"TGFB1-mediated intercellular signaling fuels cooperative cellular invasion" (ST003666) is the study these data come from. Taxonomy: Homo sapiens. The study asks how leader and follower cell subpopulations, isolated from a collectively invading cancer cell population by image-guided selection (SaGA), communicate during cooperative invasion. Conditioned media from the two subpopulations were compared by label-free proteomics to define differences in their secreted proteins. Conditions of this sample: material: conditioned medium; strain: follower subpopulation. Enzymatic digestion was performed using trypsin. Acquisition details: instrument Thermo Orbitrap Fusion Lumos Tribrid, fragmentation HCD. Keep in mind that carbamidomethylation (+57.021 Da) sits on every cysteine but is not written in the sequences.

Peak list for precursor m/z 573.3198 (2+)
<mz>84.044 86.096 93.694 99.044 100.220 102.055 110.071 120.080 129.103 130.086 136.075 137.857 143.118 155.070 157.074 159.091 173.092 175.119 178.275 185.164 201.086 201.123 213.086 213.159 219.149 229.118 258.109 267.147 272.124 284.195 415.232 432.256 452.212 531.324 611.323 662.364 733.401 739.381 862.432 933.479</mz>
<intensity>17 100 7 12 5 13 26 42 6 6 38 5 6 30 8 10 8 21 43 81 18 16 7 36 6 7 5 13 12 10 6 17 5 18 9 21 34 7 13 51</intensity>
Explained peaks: 175.119 [y(1) +R]; 432.256 [y(4) +SLG]; 531.324 [y(5) +V]; 662.364 [y(6) +M]; 733.401 [y(7) +A]; 933.479 [y(9) +AE]; 213.159 [b(2) +LV]; 284.195 [b(3) +A]; 415.232 [y(4)-NH3]; 185.164 [a(2)]; 173.092 [int(AE-CO)]; 201.086 [int(AE)]; 201.123 [int(SL)]; 272.124 [int(AEA)]; 84.044 [E-H2O immonium]; 86.096 [L/I immonium]; 102.055 [E immonium]
Match: LVAEAMVSLGR
Match confidence: near certain, 99%
Next best: nothing close
Theoretical neutral mass: 1144.6274 Da
Precursor mass error: -2.1 ppm
Intensity explained: 60%
Bonds covered: 7 of 10
Source protein: Pentraxin-related protein PTX3 (PTX3, P26022)
Species: Homo sapiens
Order not shown by the fragments: L1-V2, S8-G10